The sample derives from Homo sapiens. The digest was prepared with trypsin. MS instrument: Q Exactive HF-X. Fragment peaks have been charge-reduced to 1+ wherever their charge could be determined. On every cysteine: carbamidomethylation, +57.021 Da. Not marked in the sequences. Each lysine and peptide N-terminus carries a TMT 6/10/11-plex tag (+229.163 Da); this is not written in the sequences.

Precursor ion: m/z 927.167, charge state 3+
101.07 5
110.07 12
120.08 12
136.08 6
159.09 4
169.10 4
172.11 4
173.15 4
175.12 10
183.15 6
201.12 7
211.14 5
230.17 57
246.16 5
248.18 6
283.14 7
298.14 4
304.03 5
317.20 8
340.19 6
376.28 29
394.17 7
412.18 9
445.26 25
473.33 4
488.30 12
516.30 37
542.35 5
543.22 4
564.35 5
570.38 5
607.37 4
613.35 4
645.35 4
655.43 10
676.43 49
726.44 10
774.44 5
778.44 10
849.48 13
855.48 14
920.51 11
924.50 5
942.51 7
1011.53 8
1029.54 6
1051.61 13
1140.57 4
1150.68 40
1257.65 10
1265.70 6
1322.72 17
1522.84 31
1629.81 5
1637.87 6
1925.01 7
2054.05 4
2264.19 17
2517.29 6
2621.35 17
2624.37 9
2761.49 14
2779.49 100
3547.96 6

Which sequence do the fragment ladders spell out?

The precursor at m/z 927.167, charge 3+, has a neutral mass of 2778.479 Da.

y series from the C-terminal end, starting value H2O + H+ (19.018):
y1 376.28: +357.26 = K(+229.16)
y? 676.43: +300.15 = a gap, left open
y? 1051.61: +375.18 = a gap, left open
y? 1150.68: +99.07 = V
y? 1265.70: +115.02 = D
y? 1322.72: +57.02 = G
y? 1522.84: +200.12 = a gap that fits L/I + S, or T + V (order open)
y? 1637.87: +115.03 = D
y? 1925.01: +287.14 = a gap that fits M + R, or T + W (order open)
y? 2054.05: +129.04 = E
y? 2264.19: +210.14 = a gap that fits L/I + P (order open)
Last y ion to whole peptide (MH+): 515.30 = a gap, left open

Stepping through the b ions from the N-terminus, beginning from a proton (1.007):
b1 317.20: +316.19 = S with the terminal +229.16
b2 445.26: +128.06 = Q
b3 516.30: +71.04 = A
b4 613.35: +97.05 = P
b5 726.44: +113.09 = L/I
b6 855.48: +129.04 = E
b7 942.51: +87.03 = S
b8 1029.54: +87.03 = S
b10 1257.65: +228.11 = a gap that fits D + L/I, or E + V, or M + P (order open)
b? 1629.81: +372.16 = tentatively W + W

The complement of y 1637.87 lies 113.08 from b 1029.54: L/I

Together the steps give SQAPLESSLD<gap 200.12>GDV<gap 375.18><gap 300.15>K, with each open stretch written as its mass. Mass does not tell L from I, so L stands for either.

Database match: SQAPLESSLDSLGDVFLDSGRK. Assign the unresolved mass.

200.12 Da is SL, whose residues add up to 200.116.
375.18 Da is FLD, whose residues add up to 375.179.
300.15 Da is SGR, whose residues add up to 300.155.
Calculated mass 2778.481 Da; observed 2778.479 Da.

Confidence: 99%
Labelled peaks: 101.07 (imm(Q)); 120.08 (imm(F)); 169.10 (internal-AP); 183.15 (internal-PL-CO); 201.12 (internal-SL); 211.14 (internal-PL); 230.17 (whole tag); 317.20 (b1); 340.19 (internal-PLE); 376.28 (y1); 445.26 (b2); 488.30 (a3); 516.30 (b3); 613.35 (b4); 676.43 (y4); 726.44 (b5); 774.44 (y5-NH3); 855.48 (b6); 924.50 (b7-H2O); 942.51 (b7); 1011.53 (b8-H2O); 1029.54 (b8); 1051.61 (y7); 1150.68 (y8); 1257.65 (b10); 1265.70 (y9); 1322.72 (y10); 1522.84 (y12); 1629.81 (b14); 1637.87 (y13); 1925.01 (y16); 2054.05 (y17); 2264.19 (y19); 2779.49 (parent)